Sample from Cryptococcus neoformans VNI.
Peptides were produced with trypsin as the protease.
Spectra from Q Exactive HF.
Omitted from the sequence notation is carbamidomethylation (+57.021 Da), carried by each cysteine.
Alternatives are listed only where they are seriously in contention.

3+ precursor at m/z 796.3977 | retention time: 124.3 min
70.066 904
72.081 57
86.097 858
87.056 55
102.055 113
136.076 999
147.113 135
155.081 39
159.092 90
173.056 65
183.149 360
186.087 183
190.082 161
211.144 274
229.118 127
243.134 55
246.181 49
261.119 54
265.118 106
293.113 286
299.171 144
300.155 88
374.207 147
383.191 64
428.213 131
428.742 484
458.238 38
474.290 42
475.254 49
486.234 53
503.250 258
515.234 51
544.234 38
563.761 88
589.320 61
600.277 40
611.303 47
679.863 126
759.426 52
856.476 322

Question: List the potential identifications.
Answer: IDAWNSDNLPIYEPGLDEVVK (0.99)

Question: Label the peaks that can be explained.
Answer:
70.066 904 imm(P)
72.081 57 imm(V)
86.097 858 imm(L/I)
87.056 55 imm(N)
102.055 113 imm(E)
136.076 999 imm(Y)
147.113 135 y1
155.081 39 PG internal
159.092 90 imm(W)
173.056 65 ?
183.149 360 LP-CO internal
186.087 183 ?
190.082 161 ?
211.144 274 LP internal
229.118 127 b2
243.134 55 ?
246.181 49 y2
261.119 54 ?
265.118 106 YE-CO internal
293.113 286 YE internal
299.171 144 ?
300.155 88 b3
374.207 147 PIY internal
383.191 64 PGLD internal
428.213 131 ?
428.742 484 y8++
458.238 38 a4
474.290 42 y4
475.254 49 ?
486.234 53 b4
503.250 258 PIYE internal
515.234 51 ?
544.234 38 ?
563.761 88 ?
589.320 61 y5
600.277 40 b5
611.303 47 PGLDEV internal
679.863 126 y12++
759.426 52 y7
856.476 322 y8

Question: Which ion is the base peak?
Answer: The signal at m/z 136.076 corresponds to imm(Y), namely the immonium ion of tyrosine.

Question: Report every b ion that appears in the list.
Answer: b2, b3, b4 and b5.

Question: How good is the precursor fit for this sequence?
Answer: Using the theoretical m/z of 796.3970, one obtains an error of +0.8 ppm.

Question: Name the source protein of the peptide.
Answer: UDP-glucose 6-dehydrogenase (CNAG_04969, J9VR87), residues 44 to 64.